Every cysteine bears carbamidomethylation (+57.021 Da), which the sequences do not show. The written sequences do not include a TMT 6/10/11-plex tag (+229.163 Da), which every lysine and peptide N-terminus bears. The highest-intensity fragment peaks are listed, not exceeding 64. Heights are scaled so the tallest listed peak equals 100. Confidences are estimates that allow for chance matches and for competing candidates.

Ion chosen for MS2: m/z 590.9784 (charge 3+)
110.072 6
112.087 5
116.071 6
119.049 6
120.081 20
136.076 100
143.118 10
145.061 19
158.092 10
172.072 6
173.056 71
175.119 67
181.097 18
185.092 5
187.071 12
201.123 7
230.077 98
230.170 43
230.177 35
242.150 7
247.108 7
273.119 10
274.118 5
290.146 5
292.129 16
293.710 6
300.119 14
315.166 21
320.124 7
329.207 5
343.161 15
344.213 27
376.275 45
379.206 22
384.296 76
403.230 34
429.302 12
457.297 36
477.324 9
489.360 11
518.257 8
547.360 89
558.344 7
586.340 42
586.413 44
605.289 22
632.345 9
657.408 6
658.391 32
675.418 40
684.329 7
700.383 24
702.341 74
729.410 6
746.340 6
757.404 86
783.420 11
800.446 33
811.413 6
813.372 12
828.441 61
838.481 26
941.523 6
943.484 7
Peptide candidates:
#1 NLENGALQPSDLDR: confident
Elemental formula: C71[13C]4H124N21[15N]O27 | Theoretical neutral mass: 1769.9111 Da | Cleavages seen: 13 of 13 | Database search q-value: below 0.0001 | Protein: Serine/threonine-protein kinase 24 (STK24, Q9Y6E0) | Position in protein: 348-361 | Species: Homo sapiens | Precursor neutral mass: 1769.913 Da | Residues whose order the peaks leave open: none
Peak identities: 112.09 [imm(R-NH3)], 158.09 [y1-NH3], 175.12 [y1], 230.17 [cleaved tag], 242.15 [internal GAL], 273.12 [y2-NH3], 290.15 [y2], 300.12 [internal PSD], 343.16 [y6-NH3²⁺], 344.21 [b1], 403.23 [y3], 429.30 [a2], 457.30 [b2], 518.26 [y4], 558.34 [a3], 586.34 [b3], 605.29 [y5], 684.33 [y6-H2O], 700.38 [b4], 702.34 [y6], 729.41 [a5], 757.40 [b5], 800.45 [a6], 811.41 [b6-NH3], 813.37 [y7-NH3], 828.44 [b6], 941.52 [b7], 943.48 [y8]

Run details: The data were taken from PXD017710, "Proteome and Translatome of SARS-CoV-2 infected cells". The sample material stems from Homo sapiens. Sample details: run type: fraction series; material: cells; fraction: 2. Cleavage enzyme: trypsin. The spectra come from Q Exactive HF, and fragmentation was by HCD.